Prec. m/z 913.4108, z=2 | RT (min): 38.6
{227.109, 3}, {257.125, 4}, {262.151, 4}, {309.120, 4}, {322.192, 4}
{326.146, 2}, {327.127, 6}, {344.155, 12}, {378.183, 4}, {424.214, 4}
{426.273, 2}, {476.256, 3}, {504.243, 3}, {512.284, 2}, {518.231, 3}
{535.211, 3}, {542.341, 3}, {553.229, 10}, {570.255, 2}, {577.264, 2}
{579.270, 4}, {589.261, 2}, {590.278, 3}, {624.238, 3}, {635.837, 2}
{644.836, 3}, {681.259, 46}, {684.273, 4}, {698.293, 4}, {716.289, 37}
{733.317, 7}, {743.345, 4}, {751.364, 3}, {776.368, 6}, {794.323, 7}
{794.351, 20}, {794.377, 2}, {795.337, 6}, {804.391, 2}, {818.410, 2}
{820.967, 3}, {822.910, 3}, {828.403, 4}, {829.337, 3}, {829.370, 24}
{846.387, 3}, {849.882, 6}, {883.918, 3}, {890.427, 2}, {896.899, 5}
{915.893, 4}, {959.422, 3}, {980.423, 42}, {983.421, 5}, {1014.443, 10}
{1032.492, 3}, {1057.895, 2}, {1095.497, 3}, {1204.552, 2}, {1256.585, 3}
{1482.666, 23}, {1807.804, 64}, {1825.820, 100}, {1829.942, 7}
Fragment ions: 262.15 = y2; 624.24 = y5; 681.26 = y6; 794.35 = y7; 980.42 = y8; 1256.59 = y10; 1482.67 = y12; 257.13 = b2; 344.16 = b3; 570.26 = b5; 733.32 = b6; 846.39 = b7; 1032.49 = b8; 326.15 = b3-H2O; 327.13 = b3-NH3; 553.23 = b5-NH3; 716.29 = b6-NH3; 828.40 = b7-H2O; 829.37 = b7-NH3; 818.41 = a7; 1825.82 = p
Plausible peptides:
#1 QQSPEYLWIGC[Carbamidomethyl]SDSR (confidence 0.99)
Mods: carbamidomethylation on C11; Formula: C78H116N22O27S; Theoretical neutral mass: 1824.8101 Da; Intensity explained: 62%; From protein: Carbonic anhydrase (CCNA_03684, A0A0H3CC78); Protein positions: 30-44; Species: Caulobacter vibrioides; Neutral mass: 1824.807 Da; Order not shown by the fragments: P4-E5, C11-D13, S14-R15

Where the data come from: Sampled organism(s): Caulobacter vibrioides NA1000. For digestion, trypsin was used. MS used: timsTOF Pro.